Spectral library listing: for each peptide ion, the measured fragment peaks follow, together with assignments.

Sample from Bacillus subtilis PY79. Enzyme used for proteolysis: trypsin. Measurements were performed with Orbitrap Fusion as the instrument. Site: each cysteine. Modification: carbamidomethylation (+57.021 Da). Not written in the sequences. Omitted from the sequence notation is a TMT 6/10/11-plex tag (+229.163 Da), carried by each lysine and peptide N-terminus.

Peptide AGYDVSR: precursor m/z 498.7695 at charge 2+
110.071[0.030]
112.087[0.027] imm(R-NH3)
115.087[0.020]
116.071[0.030]
136.076[0.039] imm(Y)
143.118[0.012]
158.092[0.081] y1-NH3
175.119[0.254] y1
176.160[0.023]
187.108[0.021] int VS
188.160[0.036]
193.097[0.014]
202.119[0.016]
227.114[0.017]
230.170[0.180] whole tag
245.125[0.107] y2-NH3
248.181[0.025]
259.262[0.436]
259.274[0.393]
262.151[0.042] y2
273.213[0.053] a1
279.098[0.012] int YD
301.208[0.069] b1
326.182[0.010]
335.172[0.011]
336.119[0.067] int GYD
343.209[0.051] y3-H2O
344.193[0.027] y3-NH3
358.229[0.064] b2
361.220[0.435] y3
376.276[0.016]
407.157[0.023]
432.182[0.015]
459.220[0.027] y4-NH3
473.329[0.024]
476.247[0.023] y4
478.194[0.012]
487.273[0.015]
489.765[0.051] p-H2O++
493.298[0.060] a3
521.293[0.137] b3
538.319[0.021]
564.335[0.061]
578.262[0.012]
636.320[1.000] b4
639.311[0.011] y5
671.329[0.014]
696.333[0.108] y6
707.394[0.038] a5
735.389[0.132] b5
767.370[0.101]
794.424[0.028]
803.370[0.030]
804.409[0.016] b6-H2O
820.397[0.029]
821.383[0.198]
838.402[0.678]
867.403[0.015]
957.375[0.021]
996.533[0.980] p
1099.524[0.014]
Conf.: very strong

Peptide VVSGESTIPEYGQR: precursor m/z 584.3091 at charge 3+
101.071[0.051] imm(Q)
102.055[0.078] imm(E)
110.071[0.190]
136.076[0.240] imm(Y)
171.076[0.046]
175.119[0.129] y1
178.230[0.072]
180.066[0.047]
199.108[0.072] int PE-CO
207.124[0.039]
227.103[0.106] int PE
230.170[0.368] whole tag
235.119[0.054]
248.181[0.066]
259.267[0.804]
285.135[0.064]
301.244[0.053] a1
313.208[0.041]
329.239[0.121] b1
345.198[0.048]
360.199[0.039] y3
376.276[0.346]
384.245[0.071]
428.308[0.149] b2
433.298[0.353]
485.293[0.121]
487.309[0.064]
504.336[0.150]
506.237[0.047] y4-NH3
508.261[0.074]
513.288[0.357]
515.340[0.139] b3
523.263[0.282] y4
552.251[0.050]
554.351[0.043] b4-H2O
556.331[0.065]
570.357[0.354]
572.362[0.233] b4
580.341[0.141]
592.330[0.051]
621.346[0.181]
648.325[0.046]
652.307[0.147] y5
665.336[0.113]
667.411[0.140]
673.410[0.070] a5
701.404[0.299] b5
732.336[0.056] y6-NH3
736.448[0.101]
749.360[1.000] y6
770.426[0.223] b6-H2O
778.444[0.042]
788.438[0.162] b6
800.406[0.046]
828.400[0.203]
845.443[0.050]
853.463[0.048]
861.490[0.077] a7
871.474[0.337] b7-H2O
889.485[0.214] b7
928.467[0.044]
955.477[0.039]
956.462[0.135]
1085.500[0.090]
Conf.: very strong